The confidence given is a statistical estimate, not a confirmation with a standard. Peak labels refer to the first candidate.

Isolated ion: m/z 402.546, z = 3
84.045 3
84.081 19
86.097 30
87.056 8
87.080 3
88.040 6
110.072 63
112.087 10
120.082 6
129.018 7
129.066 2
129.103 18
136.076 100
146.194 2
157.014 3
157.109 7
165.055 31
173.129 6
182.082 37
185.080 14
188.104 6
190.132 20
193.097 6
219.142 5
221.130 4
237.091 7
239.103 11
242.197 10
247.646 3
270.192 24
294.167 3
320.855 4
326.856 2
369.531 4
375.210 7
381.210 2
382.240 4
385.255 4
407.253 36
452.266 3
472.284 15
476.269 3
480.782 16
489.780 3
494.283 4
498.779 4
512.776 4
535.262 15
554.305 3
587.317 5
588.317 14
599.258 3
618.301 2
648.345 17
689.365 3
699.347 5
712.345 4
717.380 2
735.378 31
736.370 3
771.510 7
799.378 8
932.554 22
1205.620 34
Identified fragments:
y1	182.08
y2	239.10
y5	599.26
y6	712.35
y7	799.38
b2	270.19
b3	407.25
b4	494.28
b4^2	247.65
b6^2	382.24
b9^2	512.78
y5-CH4SO	535.26
y6-CH4SO	648.35
y7-CH4SO	735.38
b4-H2O	476.27
a2	242.20
precursor-CH4SO^3	381.21
precursor	1205.62
imm. L/I	86.10
imm. H	110.07
imm. R-NH3	112.09
imm. Y	136.08
Top hit: RLHSLRM[Oxidation]GGY, 99%
Modified residues: oxidation on M7
Calculated mass: 1204.6135 Da
Intensity explained: 59%
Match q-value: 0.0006
From protein: F-box/LRR-repeat protein 12 (FBXL12, Q9NXK8)
Position in protein: 70-79
Species: Homo sapiens
Precursor neutral mass: 1204.616 Da

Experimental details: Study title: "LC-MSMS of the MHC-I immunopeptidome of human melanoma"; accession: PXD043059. Organism of origin: Homo sapiens. Take into account that no protease digestion was applied to these peptides. The measurements were made on orbitrap.